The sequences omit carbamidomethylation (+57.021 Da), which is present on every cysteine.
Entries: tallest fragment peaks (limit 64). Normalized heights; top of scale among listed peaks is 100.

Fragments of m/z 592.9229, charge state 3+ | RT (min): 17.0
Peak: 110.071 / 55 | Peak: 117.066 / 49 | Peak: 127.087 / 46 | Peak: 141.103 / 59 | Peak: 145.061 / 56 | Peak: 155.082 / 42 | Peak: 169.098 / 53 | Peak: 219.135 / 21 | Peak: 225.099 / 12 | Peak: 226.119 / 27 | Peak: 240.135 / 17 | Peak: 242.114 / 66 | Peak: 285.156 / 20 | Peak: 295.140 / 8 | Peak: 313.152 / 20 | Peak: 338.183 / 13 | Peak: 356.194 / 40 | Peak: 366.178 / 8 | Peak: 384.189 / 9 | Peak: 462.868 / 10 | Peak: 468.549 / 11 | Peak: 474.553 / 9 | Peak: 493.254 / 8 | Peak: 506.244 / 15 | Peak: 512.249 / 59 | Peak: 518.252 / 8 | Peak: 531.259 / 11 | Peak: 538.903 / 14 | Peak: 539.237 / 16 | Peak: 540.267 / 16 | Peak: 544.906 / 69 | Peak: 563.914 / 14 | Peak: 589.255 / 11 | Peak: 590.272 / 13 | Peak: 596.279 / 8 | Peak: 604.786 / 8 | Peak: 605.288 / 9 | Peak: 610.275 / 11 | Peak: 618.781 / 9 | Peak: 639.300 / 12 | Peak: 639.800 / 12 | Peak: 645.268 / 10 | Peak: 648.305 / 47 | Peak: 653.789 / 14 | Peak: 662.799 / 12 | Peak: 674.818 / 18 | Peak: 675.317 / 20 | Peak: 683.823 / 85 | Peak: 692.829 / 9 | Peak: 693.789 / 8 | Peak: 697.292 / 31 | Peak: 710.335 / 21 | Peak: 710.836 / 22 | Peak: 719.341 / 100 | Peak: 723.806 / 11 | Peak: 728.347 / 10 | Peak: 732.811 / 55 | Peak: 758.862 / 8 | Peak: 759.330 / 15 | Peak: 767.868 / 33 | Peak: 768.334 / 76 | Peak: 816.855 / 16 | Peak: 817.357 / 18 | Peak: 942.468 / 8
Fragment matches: {"y(2) +SL": 219.14, "y(3) +H": 356.19, "y(4) +H": 493.25, "y(9)++": 589.26, "y(11)++ +SE": 697.29, "y(12)++ +A": 732.81, "y(13)++ +A": 768.33, "y(14)++ +P": 816.86, "y(14)+++": 544.91, "y(15)+++ +G": 563.91, "b(2) +SG": 145.06, "b(3) +P": 242.11, "b(4) +A": 313.15, "b(5) +A": 384.19, "y(3)-H2O": 338.18, "y(8)-H3PO4": 942.47, "y(9)-H3PO4++": 540.27, "y(10)-H3PO4++": 604.79, "y(10)-NH3++": 645.27, "y(11)-H3PO4++": 648.31, "y(12)-H3PO4++": 683.82, "y(12)-H2O++": 723.81, "y(13)-H3PO4++": 719.34, "y(13)-H2O++": 759.33, "y(14)-H3PO4++": 767.87, "b(4)-H2O": 295.14, "b(5)-H2O": 366.18, "a(2)": 117.07, "a(4)": 285.16, "internal-GP-CO": 127.09, "internal-PA-CO": 141.10, "internal-GP": 155.08, "internal-PA": 169.10, "internal-SH": 225.10, "internal-GPA": 226.12, "internal-PAA": 240.14, "immonium H": 110.07, "y(10)-H3PO4++ isotope": 605.29, "y(14)++ isotope": 817.36}
Candidate: SGPAASEHS[Phospho]HRSHHSL
Confidence in the match: likely, 75%
Could also be: SGPAASEHSHRS[Phospho]HHSL (long shot, 20%)
Same sequence; the site is what is uncertain.
Protein: Segment polarity protein dishevelled homolog DVL-3 (DVL3, Q92997)
Organism: Homo sapiens
Precursor neutral mass: 1775.747 Da

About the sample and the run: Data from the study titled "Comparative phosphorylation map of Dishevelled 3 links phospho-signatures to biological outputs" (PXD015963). Material from Homo sapiens was analysed. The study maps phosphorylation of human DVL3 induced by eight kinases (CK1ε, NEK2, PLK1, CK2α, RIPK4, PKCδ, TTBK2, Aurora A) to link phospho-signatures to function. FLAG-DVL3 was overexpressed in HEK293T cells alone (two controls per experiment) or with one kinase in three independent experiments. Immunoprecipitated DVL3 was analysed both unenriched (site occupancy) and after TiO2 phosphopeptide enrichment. Experimental condition: strain: HEK293T; material: cells, anti-FLAG immunoprecipitate (DVL3 gel band); genotype: FLAG-DVL3 overexpression; treatment: NEK2 co-expression; extract: unenriched digest. Protease: trypsin. Instrument used: LTQ Orbitrap Elite. Fragmentation used: HCD.